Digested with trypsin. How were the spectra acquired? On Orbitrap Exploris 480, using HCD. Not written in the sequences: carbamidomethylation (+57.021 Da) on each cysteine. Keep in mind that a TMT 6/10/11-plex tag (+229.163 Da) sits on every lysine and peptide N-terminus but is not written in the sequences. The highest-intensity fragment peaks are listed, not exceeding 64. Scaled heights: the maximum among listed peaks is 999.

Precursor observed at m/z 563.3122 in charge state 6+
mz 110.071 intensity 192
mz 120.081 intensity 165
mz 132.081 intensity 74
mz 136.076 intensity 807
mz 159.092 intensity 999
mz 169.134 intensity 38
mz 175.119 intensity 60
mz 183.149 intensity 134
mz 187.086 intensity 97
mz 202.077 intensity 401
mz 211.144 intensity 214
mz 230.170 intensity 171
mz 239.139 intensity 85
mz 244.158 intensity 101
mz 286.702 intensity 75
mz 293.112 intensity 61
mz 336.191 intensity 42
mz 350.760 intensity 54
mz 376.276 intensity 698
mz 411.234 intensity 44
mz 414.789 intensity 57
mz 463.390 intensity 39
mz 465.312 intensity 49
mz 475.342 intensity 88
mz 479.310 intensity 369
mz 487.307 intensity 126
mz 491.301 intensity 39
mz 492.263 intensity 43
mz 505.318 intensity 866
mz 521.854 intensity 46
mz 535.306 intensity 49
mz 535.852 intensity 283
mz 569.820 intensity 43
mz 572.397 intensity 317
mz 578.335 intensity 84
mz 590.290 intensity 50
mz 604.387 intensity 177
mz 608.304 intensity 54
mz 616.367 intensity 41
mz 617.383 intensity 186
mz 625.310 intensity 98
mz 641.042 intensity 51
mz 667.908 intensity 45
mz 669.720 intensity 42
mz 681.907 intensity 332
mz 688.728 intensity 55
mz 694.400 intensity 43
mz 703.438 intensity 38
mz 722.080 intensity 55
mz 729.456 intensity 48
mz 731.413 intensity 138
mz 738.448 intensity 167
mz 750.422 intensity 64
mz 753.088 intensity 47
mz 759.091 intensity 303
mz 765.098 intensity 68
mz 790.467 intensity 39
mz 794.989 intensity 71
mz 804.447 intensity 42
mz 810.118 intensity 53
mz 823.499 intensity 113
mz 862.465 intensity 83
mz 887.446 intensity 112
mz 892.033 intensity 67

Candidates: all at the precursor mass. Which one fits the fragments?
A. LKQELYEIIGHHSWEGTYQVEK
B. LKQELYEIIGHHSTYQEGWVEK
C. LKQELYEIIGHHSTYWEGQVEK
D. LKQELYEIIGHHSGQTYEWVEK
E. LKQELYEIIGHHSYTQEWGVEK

LKQELYEIIGHHSGQTYEWVEK, option D.

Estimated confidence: very high
Fragment ions: {"Imm-W": 159.092, "y2": 505.318, "Imm-Y": 136.076, "y1": 376.276, "b4^2+": 479.310, "b7^2+": 681.907, "b5^2+": 535.852, "Imm-H": 110.071, "b6^2+": 617.383, "y3": 604.387, "cleaved tag": 230.170, "b8^2+": 738.448, "b15^3+": 731.413, "y2-H2O": 487.307, "b10^2+": 823.499, "y2-H2O^2+": 244.158, "b18^3+": 862.465, "b9^2+": 794.989, "b16^3+": 765.098, "b11^2+": 892.033, "internal YE": 293.112, "b3^2+": 414.789, "b14^3+": 688.728, "b2^2+": 350.760, "b13^3+": 669.720, "y4": 790.467}